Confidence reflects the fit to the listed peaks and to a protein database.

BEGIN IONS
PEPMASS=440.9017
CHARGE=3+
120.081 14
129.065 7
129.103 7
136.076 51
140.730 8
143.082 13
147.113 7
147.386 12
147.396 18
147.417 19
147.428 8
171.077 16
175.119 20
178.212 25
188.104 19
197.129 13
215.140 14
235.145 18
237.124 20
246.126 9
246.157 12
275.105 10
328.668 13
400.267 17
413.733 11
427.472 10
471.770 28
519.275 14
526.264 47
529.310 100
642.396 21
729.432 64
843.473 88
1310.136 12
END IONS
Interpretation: NTYVNSLERPK (confident, 99%)
Mods: none
Chemical formula: C57H93N17O19
Precursor mass error: -0.1 ppm
Precursor neutral mass: 1319.683 Da
Order not fixed by the main ion series: N1-Y3, R9-P10
Ion assignments: 129.10 (y1-H2O), 136.08 (immonium Y), 147.11 (y1), 188.10 (a2), 400.27 (y3), 471.77 (y8++), 529.31 (y4), 642.40 (y5), 729.43 (y6), 843.47 (y7)

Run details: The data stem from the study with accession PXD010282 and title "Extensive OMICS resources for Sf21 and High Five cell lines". The study covers Spodoptera frugiperda and Trichoplusia ni. Recorded for this sample: strain: High Five; material: cells; extract: tryptic peptides, high pH reversed-phase prefractionated; method: MaxQuant Andromeda peak list, HCD FTMS. Protease used: trypsin. Peaks come from MaxQuant's processed lists, in which most multiply charged fragments are given as 1+.